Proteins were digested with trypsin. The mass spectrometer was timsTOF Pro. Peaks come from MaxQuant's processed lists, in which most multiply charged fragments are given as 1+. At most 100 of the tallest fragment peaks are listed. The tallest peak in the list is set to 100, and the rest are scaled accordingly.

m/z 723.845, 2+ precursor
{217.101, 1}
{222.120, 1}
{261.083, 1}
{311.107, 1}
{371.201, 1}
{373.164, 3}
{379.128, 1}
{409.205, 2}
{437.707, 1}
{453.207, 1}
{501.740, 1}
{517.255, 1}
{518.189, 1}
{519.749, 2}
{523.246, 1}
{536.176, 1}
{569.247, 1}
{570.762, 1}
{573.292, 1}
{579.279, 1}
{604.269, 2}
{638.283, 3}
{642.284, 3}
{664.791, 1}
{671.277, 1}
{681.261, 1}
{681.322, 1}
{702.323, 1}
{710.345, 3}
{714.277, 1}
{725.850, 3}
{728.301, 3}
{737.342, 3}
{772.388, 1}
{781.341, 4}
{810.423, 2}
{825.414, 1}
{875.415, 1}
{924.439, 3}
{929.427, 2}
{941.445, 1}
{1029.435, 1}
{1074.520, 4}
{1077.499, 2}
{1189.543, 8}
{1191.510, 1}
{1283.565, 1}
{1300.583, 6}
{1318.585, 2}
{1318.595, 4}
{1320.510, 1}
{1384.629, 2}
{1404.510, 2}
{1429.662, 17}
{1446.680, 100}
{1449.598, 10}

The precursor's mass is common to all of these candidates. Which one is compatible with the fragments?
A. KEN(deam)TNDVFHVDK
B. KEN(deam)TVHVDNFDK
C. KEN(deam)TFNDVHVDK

B - KEN(deam)TVHVDNFDK. Match counts for b and y ions: 4 for A, 13 for B and 4 for C.

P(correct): 99%
Annotated peaks:
409.205 y3
437.707 y7++
519.749 b9++
523.246 y4
573.292 b5
638.283 y5
642.284 b11-NH3++
710.345 b6
737.342 y6
924.439 b8
1074.520 y9
1189.543 y10
1283.565 b11-NH3
1300.583 b11
1318.595 y11
1446.680 precursor